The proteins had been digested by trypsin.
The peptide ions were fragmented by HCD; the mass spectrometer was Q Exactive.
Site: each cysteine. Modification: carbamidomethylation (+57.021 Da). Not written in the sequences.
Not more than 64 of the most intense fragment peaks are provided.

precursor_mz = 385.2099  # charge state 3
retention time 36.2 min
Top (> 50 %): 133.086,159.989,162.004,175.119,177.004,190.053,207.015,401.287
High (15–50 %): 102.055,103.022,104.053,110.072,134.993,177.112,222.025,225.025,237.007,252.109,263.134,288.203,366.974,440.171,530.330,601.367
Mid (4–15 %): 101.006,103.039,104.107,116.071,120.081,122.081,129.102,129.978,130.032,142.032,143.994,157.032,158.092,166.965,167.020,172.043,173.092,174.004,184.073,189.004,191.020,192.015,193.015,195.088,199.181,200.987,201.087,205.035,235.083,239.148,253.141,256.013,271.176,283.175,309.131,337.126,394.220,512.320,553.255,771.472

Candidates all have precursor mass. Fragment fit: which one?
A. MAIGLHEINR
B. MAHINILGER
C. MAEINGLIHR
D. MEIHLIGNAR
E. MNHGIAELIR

Candidate E: MNHGIAELIR. A count of matched b and y ions gives 1 for A, 1 for B, 1 for C, 1 for D and 8 for E.

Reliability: 99%
Interpreted peaks: y1 +R at 175.119, y2 +I at 288.203, y3 +L at 401.287, y4 +E at 530.330, y5 +A at 601.367, y7 +GI at 771.472, b4 at 440.171, b5 +I at 553.255, y1-NH3 at 158.092, y2-NH3 at 271.176, y4-H2O at 512.320, int. NHG at 309.131, E immonium at 102.055, M immonium at 104.053, H immonium at 110.072